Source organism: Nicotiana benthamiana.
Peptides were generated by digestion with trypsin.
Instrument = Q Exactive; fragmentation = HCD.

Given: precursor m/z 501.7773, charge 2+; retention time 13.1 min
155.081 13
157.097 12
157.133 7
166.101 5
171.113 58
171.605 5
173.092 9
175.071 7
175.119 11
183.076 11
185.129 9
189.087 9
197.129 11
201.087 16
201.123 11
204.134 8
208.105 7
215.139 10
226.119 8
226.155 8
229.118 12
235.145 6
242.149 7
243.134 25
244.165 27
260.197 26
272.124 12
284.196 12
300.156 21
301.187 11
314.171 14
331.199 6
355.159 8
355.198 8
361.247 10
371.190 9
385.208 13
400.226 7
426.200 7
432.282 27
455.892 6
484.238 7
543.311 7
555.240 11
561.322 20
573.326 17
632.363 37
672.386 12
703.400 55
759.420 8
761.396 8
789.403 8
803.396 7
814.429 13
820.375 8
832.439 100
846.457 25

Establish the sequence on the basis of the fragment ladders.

The neutral mass of the precursor (m/z 501.7773, 2+) is 1001.540 Da.

y series read C-terminus first; origin at water plus a proton (19.018):
y2 260.197: +241.179 = perhaps K + L/I (order unknown)
y3 361.247: +101.050 = T
y4 432.282: +71.035 = A
y5 561.322: +129.040 = E
y6 632.363: +71.041 = A
y7 703.400: +71.037 = A
y8 832.439: +129.039 = E
The whole peptide (MH+) lies 170.11 above the last y ion, matching perhaps A + V, or G + L/I (order unknown)

The b series goes from the N-terminus, and its starting value is a proton (1.007):
b2 171.113: +170.106 = perhaps A + V, or G + L/I (order unknown)
b3 300.156: +129.043 = E
b4 371.190: +71.034 = A

From these steps alone: (170.106 Da)EAAEAT(241.179 Da).

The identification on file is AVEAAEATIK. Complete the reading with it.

Gap 170.106 -> AV (170.106)
Gap 241.179 -> IK (241.179)
Total: 1001.539 Da calculated, 1001.540 Da from the precursor.

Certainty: 0.99
Assignments: int AT-H2O (155.08) | b2 (171.11) | int AT (173.09) | int EA-H2O (183.08) | int TI-H2O (197.13) | int EA (201.09) | int VE-CO (201.12) | int TI (215.14) | int VE (229.12) | y2 (260.20) | int EAA (272.12) | b3 (300.16) | y3 (361.25) | b4 (371.19) | y4 (432.28) | y5-H2O (543.31) | y5 (561.32) | y6 (632.36) | y7 (703.40) | y8-H2O (814.43) | y8 (832.44)